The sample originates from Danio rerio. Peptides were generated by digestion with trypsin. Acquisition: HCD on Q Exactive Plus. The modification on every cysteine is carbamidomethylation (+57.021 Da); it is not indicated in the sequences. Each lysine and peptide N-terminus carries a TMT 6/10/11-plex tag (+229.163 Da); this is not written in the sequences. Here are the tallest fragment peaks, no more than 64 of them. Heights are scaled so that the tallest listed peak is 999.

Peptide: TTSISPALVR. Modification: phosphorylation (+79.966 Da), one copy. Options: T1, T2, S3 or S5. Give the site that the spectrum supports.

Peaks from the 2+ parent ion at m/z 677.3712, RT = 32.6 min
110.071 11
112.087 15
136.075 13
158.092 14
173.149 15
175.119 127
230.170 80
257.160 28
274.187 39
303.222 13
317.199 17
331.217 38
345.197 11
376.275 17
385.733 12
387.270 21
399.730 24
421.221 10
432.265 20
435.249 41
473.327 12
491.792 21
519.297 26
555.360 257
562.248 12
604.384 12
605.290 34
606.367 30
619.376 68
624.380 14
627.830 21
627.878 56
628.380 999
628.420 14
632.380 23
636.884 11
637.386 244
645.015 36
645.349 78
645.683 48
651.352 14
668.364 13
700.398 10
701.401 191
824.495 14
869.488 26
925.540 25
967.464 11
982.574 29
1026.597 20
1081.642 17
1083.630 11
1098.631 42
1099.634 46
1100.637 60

site: S5 | peptide: TTSIS(+79.97)PALVR. The modification must be on S5, not on S3, to fit b3+ at 519.297 and b4+ at 632.380. Judged by b2+ at 432.265, b3+ at 519.297 and b4+ at 632.380, the fit is to S5 and not to T2. The fragment evidence, b1+ at 331.217, b3+ at 519.297 and b4+ at 632.380, agrees with S5 but not with T1.

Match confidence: 99%
Peak annotations:
m/z 175.119: y1+
m/z 274.187: y2+
m/z 387.270: y3+
m/z 555.360: y5+
m/z 331.217: b1+
m/z 432.265: b2+
m/z 519.297: b3+
m/z 632.380: b4+
m/z 967.464: b7+
m/z 158.092: y1-NH3+
m/z 257.160: y2-NH3+
m/z 624.380: y6-H3PO4+
m/z 824.495: y8-H3PO4+
m/z 925.540: y9-H3PO4+
m/z 701.401: b5-H3PO4+
m/z 869.488: b7-H3PO4+
m/z 982.574: b8-H3PO4+
m/z 1081.642: b9-H3PO4+
m/z 303.222: a1+
m/z 604.384: a4+
m/z 628.380: prec-H3PO4++
m/z 668.364: prec-H2O++
m/z 112.087: immonium R-NH3
m/z 230.170: whole tag